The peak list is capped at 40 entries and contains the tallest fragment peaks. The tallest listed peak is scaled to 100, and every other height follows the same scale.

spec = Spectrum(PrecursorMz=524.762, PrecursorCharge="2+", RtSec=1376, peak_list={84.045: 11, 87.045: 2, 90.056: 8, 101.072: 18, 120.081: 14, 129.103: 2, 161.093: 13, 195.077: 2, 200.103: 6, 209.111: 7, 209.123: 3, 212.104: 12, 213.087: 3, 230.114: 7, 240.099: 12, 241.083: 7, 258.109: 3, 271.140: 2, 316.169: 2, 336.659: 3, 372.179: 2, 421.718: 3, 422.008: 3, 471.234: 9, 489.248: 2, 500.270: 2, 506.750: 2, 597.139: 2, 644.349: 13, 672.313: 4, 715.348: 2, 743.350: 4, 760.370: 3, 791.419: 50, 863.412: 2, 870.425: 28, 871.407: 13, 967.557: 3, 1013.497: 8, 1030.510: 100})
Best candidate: QEFQRAQAA
Confidence: very strong
Mods: none
Chemical formula: C44H69N15O15
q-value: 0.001
Source protein: Prefoldin subunit 6 (PFDN6, O15212)
Location: 113-121
Species: Homo sapiens
Interpreted peaks:
y7: 791.419
b7-H2O: 870.425
a1: 101.072
immonium F: 120.081
b7-NH3: 871.407
y6: 644.349
y2: 161.093
b2-H2O: 240.099
immonium E-H2O: 84.045
b8-H2O++: 471.234
y1: 90.056
a2: 230.114
b2-NH3: 241.083
internal AQ: 200.103
b5-NH3: 672.313
b6-NH3: 743.350
b5-NH3++: 336.659
b2: 258.109
b6: 760.370
y3-H2O: 271.140
b6-NH3++: 372.179

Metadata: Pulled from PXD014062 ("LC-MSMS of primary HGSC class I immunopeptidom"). This sample is of Homo sapiens origin. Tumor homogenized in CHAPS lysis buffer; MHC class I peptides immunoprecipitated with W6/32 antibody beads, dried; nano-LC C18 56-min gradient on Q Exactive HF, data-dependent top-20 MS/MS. Experimental condition: material: ovarian tumor tissue; clinical group: high-grade serous ovarian carcinoma; extract: MHC class I immunoprecipitated peptides (W6/32). These are peptides measured without any protease digest. Note that the instrument was Q Exactive HF.